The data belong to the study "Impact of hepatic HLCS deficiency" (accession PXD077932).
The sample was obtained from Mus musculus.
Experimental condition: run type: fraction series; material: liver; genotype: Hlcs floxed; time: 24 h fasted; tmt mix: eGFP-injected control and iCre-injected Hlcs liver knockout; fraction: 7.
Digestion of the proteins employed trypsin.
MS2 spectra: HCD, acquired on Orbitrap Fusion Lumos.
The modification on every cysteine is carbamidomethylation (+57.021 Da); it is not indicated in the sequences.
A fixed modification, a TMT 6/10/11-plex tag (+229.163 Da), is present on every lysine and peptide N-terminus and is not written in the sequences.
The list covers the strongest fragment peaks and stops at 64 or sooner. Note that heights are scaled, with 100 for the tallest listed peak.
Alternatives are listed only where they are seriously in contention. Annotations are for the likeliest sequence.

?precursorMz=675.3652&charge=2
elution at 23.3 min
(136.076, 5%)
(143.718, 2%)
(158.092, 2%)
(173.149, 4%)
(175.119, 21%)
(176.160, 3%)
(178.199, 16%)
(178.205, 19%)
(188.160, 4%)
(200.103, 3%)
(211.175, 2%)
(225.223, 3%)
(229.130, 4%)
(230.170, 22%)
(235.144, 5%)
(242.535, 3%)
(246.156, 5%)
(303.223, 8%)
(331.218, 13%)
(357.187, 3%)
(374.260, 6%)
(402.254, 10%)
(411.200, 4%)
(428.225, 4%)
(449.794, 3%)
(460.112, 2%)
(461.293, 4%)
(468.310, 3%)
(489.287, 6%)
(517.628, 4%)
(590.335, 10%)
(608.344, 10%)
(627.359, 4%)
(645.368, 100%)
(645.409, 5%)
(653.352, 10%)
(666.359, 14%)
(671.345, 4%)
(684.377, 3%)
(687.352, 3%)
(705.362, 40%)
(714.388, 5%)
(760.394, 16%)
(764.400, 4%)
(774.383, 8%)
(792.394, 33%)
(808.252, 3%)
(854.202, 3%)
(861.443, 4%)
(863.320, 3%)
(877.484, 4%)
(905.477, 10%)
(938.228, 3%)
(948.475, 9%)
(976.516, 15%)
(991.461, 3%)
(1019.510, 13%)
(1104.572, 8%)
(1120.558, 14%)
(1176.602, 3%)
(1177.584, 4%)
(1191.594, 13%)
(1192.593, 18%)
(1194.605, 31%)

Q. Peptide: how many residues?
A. Residue count: 11.

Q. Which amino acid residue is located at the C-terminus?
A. R, arginine.

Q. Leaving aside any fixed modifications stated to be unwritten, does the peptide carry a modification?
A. Yes, this peptide carries deamidation on N5.

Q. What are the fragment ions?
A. 158.092 = y1-NH3, 175.119 = y1, 200.103 = int(AQ), 229.130 = y2-NH3, 230.170 = whole tag, 246.156 = y2, 303.223 = a1, 331.218 = b1, 357.187 = y3-NH3, 374.260 = a2, 402.254 = b2, 428.225 = y4-NH3, 461.293 = a3, 489.287 = b3, 590.335 = b4, 627.359 = y6-H2O, 645.368 = y6, 666.359 = prec-H2O++, 687.352 = b5-H2O, 705.362 = b5, 760.394 = y7, 764.400 = a6, 774.383 = b6-H2O, 792.394 = b6, 861.443 = y8, 877.484 = a7, 905.477 = b7, 948.475 = y9, 976.516 = b8, 1019.510 = y10, 1104.572 = b9

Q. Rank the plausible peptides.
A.
1) TASTN[Deamidated]SIAQAR	very high

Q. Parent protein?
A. Guanine nucleotide-binding protein G(I)/G(S)/G(O) subunit gamma-12 (Gng12, Q9DAS9), residues 5 to 15.

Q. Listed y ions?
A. y1, y2, y6, y7, y8, y9 and y10.

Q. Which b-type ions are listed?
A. b1, b2, b3, b4, b5, b6, b7, b8 and b9.